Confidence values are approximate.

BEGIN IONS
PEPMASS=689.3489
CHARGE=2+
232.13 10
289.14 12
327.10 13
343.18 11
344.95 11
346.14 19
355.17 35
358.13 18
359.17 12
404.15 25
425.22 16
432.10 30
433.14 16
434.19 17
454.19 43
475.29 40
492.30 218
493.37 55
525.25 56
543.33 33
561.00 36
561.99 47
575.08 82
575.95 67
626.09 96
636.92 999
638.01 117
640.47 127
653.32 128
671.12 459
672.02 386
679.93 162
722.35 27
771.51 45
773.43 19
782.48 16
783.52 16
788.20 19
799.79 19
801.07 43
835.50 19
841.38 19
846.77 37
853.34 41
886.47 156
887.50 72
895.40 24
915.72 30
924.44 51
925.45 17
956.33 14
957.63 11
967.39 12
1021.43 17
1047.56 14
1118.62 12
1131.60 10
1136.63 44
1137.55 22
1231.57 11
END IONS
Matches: {"IKDE[Carbamidomethyl]IDDPFTK": "65%", "IKD[Carbamidomethyl]EIDDPFTK": "10%", "anything else": "25%"}
Fragment ions (first sequence): 492.30 = y4, 886.47 = b7, 887.50 = b7 M+1, 525.25 = b4-H2O, 493.37 = y4 M+1, 771.51 = b6, 1136.63 = y9, 475.29 = y4-NH3, 543.33 = b4, 722.35 = y6, 1137.55 = y9 M+1

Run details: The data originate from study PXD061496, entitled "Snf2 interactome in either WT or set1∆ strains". The sample was prepared from Saccharomyces cerevisiae. Recorded for this sample: material: Snf2-GFP affinity purification; extract: GFP nanobody pull-down, in-gel trypsin digest. The protein sample was treated with trypsin for digestion. Acquisition instrument: Orbitrap Fusion. Fragment tolerance: 0.5 m/z.